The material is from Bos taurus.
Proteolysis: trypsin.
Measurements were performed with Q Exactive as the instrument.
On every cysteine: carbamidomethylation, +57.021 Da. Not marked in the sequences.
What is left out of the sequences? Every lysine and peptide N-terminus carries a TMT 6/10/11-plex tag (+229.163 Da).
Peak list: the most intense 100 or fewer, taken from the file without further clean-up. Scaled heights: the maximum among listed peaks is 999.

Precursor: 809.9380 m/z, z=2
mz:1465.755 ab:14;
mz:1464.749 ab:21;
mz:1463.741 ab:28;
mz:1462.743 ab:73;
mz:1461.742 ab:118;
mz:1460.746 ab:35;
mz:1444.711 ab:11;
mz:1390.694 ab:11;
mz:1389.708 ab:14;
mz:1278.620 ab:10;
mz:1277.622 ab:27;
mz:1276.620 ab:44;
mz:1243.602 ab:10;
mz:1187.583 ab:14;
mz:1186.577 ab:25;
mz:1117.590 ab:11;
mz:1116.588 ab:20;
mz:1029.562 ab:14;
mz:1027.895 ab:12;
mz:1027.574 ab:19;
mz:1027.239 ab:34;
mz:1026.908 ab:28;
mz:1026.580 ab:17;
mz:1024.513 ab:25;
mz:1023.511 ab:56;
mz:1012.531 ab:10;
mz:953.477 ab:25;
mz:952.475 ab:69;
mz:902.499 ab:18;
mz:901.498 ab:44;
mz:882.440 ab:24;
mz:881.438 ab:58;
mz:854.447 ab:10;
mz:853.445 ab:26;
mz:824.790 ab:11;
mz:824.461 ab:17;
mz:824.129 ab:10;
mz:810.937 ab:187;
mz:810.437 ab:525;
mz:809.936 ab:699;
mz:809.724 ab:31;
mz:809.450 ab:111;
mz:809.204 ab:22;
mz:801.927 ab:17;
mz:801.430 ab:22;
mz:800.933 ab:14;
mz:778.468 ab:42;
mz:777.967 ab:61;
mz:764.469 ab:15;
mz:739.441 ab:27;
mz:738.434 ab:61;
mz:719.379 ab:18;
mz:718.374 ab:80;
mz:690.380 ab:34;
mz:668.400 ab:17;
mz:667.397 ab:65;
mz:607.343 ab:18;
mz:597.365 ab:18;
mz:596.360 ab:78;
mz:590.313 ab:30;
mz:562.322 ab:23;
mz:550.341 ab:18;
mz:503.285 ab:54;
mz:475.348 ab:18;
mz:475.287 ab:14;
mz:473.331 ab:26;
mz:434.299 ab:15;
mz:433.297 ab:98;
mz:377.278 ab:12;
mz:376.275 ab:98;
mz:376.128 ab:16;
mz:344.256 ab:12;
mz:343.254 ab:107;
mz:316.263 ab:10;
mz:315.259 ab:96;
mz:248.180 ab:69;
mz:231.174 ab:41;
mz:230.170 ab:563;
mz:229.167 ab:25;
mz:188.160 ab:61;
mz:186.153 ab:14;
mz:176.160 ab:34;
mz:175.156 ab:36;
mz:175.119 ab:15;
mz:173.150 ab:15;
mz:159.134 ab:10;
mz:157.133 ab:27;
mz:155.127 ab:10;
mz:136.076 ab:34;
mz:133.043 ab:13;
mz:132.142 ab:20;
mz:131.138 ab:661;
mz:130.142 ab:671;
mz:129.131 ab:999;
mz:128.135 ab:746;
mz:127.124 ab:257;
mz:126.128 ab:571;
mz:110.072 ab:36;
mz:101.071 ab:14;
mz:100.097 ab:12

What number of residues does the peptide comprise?
It has 10 residues.

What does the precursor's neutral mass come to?
Computed: 1617.861 Da. Method: (m/z − 1.00728) × 2.

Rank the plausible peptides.
ICSQYAAYGK
Certainty: very strong

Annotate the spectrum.
tag reporter (129.131), tag reporter (128.135), precursor^2+ (809.936), tag reporter (130.142), tag reporter (131.138), tag reporter (126.128), tag ion (230.170), precursor^2+ iso1 (810.437), tag reporter (127.124), precursor^2+ iso2 (810.937), b1 (343.254), y2 (433.297), y1 (376.275), a1 (315.259), b4 (718.374), y3 (596.360), b6 (952.475), y4 (667.397), y5 (738.434), b5 (881.438), b7 (1023.511), b2 (503.285), y6 (901.498), y9 (1276.620), tag ion iso1 (231.174), imm Y (136.076), a4 (690.380), b3 (590.313), y9 iso1 (1277.622), y5 iso1 (739.441), a5 (853.445), b6 iso1 (953.477), b7 iso1 (1024.513), b8 (1186.577), b5 iso1 (882.440), a3 (562.322), precursor-NH3^2+ (801.430), y8 (1116.588), tag reporter iso1 (132.142), y6 iso1 (902.499), b4 iso1 (719.379), y3 iso1 (597.365), y4 iso1 (668.400), precursor-NH3^2+ iso1 (801.927), internal-CSQ (376.128), y2 iso1 (434.299), y7 (1029.562), precursor-H2O^2+ (800.933), imm Q (101.071), a2 (475.287), b8 iso1 (1187.583), imm C(cam) (133.043), y1 iso1 (377.278), b1 iso1 (344.256), y8 iso1 (1117.590), y7-NH3 (1012.531), b9 (1243.602), y9 iso2 (1278.620), a1 iso1 (316.263), a5 iso1 (854.447)

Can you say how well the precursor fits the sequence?
The error is +1.5 ppm relative to the theoretical m/z of 809.9368.